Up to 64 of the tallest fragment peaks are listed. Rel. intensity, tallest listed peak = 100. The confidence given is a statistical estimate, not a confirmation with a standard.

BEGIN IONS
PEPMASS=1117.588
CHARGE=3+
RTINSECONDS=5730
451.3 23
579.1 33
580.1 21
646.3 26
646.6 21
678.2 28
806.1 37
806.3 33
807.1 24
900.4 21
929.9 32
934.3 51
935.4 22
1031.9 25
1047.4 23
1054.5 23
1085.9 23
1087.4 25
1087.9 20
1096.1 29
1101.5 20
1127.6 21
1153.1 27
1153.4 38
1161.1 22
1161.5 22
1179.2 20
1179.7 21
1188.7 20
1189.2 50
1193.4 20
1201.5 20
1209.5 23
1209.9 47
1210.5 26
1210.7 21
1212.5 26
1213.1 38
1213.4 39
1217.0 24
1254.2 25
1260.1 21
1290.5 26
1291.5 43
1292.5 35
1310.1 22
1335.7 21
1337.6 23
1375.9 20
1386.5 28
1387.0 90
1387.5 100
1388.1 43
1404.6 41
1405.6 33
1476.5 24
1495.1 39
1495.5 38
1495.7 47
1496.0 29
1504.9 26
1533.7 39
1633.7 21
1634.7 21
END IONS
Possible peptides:
1. [TMTpro]-FLEQQNQVLQTK[Glutaryl]WELLQQVDTSTR 90%
Formula: C142[13C]7H237N37[15N]2O48; Monoisotopic mass: 3349.7479 Da; Bonds covered: 12 of 23; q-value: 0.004; Protein: Keratin, type II cytoskeletal 1 (KRT1, P04264); Neutral mass: 3349.742 Da; Residues the ladder does not order: F1-Q5, N6-V8, Q10-T11, K12-W13, D20-T21, S22-R24
Interpreted peaks: y5 (579.1); y6 (678.2); y7 (806.1); y8 (934.3); y9 (1047.4); y19++ (1201.5); b8 (1291.5); b9 (1404.6); b11 (1633.7); b13++ (1031.9); b14++ (1096.1); b16++ (1209.5); b18++ (1337.6); b19++ (1387.0); b21++ (1495.1); b14-NH3++ or b14-H2O++ (1087.4); y8 M+1 (935.4); b8 M+1 (1292.5); b9 M+1 (1405.6); b11 M+1 (1634.7)

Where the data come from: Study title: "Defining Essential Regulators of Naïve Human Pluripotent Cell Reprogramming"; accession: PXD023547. The sample under study is from Homo sapiens. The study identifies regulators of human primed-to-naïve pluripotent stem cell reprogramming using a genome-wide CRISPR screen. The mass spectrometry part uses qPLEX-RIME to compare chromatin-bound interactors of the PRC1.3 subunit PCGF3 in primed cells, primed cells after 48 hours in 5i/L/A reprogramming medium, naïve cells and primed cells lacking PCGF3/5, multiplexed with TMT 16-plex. Experimental condition: material: pluripotent stem cell chromatin; extract: anti-PCGF3+5 chromatin immunoprecipitation (RIME). Proteins were cut into peptides with trypsin. Measured on Orbitrap Fusion Lumos (CID). Fragment m/z values are accurate only to about 0.5.